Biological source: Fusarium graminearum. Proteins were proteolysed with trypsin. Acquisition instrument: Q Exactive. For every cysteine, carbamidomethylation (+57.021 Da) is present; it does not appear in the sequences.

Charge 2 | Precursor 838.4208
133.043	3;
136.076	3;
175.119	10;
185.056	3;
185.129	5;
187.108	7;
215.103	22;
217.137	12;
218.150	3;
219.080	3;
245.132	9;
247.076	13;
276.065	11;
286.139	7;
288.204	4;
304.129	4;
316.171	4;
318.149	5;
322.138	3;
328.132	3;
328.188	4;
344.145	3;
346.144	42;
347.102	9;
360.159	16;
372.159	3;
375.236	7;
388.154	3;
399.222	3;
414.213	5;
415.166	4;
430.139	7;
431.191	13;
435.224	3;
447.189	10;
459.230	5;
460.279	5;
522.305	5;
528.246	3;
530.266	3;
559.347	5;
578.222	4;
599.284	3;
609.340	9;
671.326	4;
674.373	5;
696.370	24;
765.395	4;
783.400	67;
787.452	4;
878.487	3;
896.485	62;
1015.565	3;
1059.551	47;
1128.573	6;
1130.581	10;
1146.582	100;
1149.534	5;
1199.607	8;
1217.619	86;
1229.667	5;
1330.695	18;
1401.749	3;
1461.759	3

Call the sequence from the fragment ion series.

The precursor ion (m/z 838.4208, charge 2+) has a neutral mass of 1674.827 Da.

y ions in order from the C-terminus, measured from water plus a proton (19.018):
y1 175.119: +156.101 = R
y2 288.204: +113.085 = L/I
y3 375.236: +87.032 = S
y4 522.305: +147.069 = F
y5 609.340: +87.035 = S
y6 696.370: +87.030 = S
y7 783.400: +87.030 = S
y8 896.485: +113.085 = L/I
y9 1059.551: +163.066 = Y
y10 1146.582: +87.031 = S
y11 1217.619: +71.037 = A
y12 1330.695: +113.076 = L/I
From the final y ion to the whole peptide (MH+): 345.14 = a gap that this step does not resolve

The b series is read from the N-terminus and starts from a proton (1.007):
b2 215.103: +214.096 = a mass that would fit D + V
b3 346.144: +131.041 = M
b4 459.230: +113.086 = L/I
b5 530.266: +71.036 = A

That gives [gap 214.096]MLASYLSSSFSLR; these steps do not settle the rest. Any L could be I.

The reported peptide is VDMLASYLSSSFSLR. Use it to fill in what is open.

VD weighs 214.095, for the gap of 214.096.
Its calculated mass is 1674.829 Da, and the precursor gives 1674.827.

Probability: 99%
Peak labels: y10+ 1146.582, y11+ 1217.619, y7+ 783.400, y8+ 896.485, y9+ 1059.551, b3+ 346.144, y6+ 696.370, b2+ 215.103, y12+ 1330.695, int DML 360.159, int DM 247.076, int ML-CO 217.137, y1+ 175.119, y5+ 609.340, int ML 245.132, y11-H2O+ 1199.607, y3+ 375.236, a2+ 187.108, y10-H2O+ 1128.573, y4+ 522.305, a3+ 318.149, int LA 185.129, b4+ 459.230, y2+ 288.204, int MLA 316.171, y7-H2O+ 765.395, int ASY-H2O 304.129, int LASY 435.224, b5+ 530.266, Y immonium 136.076, int ASY 322.138, b6-H2O+ 599.284, int DM-CO 219.080, b3-H2O+ 328.132
Further peaks fit a co-eluting peptide: CDATVDDLIDVLEAK (2+), giving y2+ 218.150, b2+ 276.065, b3+ 347.102, y4+ 460.279, y5+ 559.347, y6+ 674.373, y9+ 1015.565, y11+ 1229.667, y13+ 1401.749